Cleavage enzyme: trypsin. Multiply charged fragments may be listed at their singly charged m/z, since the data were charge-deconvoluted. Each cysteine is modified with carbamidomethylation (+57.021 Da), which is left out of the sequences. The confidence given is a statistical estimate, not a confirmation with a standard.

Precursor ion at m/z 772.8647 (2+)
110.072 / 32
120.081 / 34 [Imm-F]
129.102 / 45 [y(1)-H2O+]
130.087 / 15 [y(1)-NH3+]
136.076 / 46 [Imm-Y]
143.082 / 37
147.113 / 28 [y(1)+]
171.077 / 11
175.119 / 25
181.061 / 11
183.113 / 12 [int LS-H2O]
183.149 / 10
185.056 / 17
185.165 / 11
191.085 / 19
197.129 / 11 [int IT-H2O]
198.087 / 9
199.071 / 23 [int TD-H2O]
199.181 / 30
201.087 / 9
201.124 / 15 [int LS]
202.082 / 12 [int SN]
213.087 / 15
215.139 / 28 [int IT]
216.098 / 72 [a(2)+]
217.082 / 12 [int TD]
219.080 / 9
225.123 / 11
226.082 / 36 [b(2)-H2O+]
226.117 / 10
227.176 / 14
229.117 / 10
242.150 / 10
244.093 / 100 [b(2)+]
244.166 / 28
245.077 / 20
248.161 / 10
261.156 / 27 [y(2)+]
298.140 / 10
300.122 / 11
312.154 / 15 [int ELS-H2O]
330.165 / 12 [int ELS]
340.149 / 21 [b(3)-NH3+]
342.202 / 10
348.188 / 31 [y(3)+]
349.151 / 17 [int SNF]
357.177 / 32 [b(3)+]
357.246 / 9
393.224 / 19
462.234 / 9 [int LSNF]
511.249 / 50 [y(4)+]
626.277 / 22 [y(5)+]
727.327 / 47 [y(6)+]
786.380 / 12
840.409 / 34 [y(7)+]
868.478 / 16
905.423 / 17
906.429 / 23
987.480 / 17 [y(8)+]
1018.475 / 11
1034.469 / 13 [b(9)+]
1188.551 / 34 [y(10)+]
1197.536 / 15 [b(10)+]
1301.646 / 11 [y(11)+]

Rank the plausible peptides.
1. NELSNFITDYSNK	very high, 99%

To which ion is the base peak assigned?
The m/z 244.093 peak is b(2)+, meaning the first 2 residues (NE), charge 1+.

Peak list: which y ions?
y1, y2, y3, y4, y5, y6, y7, y8, y10 and y11.

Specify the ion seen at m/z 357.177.
It is b(3)+ at m/z 357.177: the first 3 residues (NEL), charge 1+.